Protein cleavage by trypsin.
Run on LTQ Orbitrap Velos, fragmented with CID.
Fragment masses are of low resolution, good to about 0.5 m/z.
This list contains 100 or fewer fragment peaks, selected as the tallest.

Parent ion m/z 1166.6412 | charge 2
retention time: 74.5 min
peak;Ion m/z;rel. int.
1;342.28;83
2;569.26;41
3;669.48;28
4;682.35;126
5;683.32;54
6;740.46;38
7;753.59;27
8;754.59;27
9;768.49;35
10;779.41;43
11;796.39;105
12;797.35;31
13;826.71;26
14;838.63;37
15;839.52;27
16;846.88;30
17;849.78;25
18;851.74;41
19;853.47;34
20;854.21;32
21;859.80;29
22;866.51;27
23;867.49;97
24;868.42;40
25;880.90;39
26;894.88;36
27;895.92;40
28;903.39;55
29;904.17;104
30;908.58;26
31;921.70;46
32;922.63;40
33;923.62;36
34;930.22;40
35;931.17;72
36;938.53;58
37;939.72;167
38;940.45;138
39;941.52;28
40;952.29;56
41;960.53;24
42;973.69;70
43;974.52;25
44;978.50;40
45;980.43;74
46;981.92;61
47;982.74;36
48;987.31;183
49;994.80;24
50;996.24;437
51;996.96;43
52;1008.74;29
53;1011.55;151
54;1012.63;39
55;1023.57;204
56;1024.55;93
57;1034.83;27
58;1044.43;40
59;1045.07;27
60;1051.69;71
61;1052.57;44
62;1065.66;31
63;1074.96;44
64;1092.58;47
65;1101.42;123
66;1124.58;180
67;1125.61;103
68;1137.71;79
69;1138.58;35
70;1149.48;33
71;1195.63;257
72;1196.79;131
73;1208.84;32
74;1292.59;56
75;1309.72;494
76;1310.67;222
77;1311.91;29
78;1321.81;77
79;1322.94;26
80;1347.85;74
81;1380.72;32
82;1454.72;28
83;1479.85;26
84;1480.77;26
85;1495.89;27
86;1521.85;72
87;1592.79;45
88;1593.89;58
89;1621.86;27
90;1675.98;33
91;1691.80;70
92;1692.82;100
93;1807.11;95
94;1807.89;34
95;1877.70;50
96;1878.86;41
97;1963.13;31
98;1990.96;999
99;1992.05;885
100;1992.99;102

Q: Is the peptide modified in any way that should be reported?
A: No reportable modification.

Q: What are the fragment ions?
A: y3 +PLI = 342.28, y10 = 1023.57, y11 +N = 1137.71, y13 +LA = 1321.81, y15 +SA = 1479.85, b9 = 853.47, b10 +S = 940.45, b11 +A = 1011.55, b12 +L = 1124.58, b13 +A = 1195.63, b14 +N = 1309.72, b16 +PD = 1521.85, b17 +A = 1592.79, b18 +V = 1691.80, b19 +D = 1807.11, b19^2+ = 904.17, b20^2+ +A = 939.72, b21 +I = 1990.96, b21^2+ = 996.24, b23^2+ +PL = 1101.42, y9-18 = 908.58, b14-17 = 1292.59, b10 13C = 941.52, b11 13C = 1012.63, y10 13C = 1024.55, b12 13C = 1125.61, y11 13C = 1138.58, b13 13C = 1196.79, b14 13C = 1310.67, y13 13C = 1322.94, y15 13C = 1480.77, b21 13C = 1992.05

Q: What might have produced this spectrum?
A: ALGKPTGDLSALANPDAVDAIPLI
Confidence: 0.99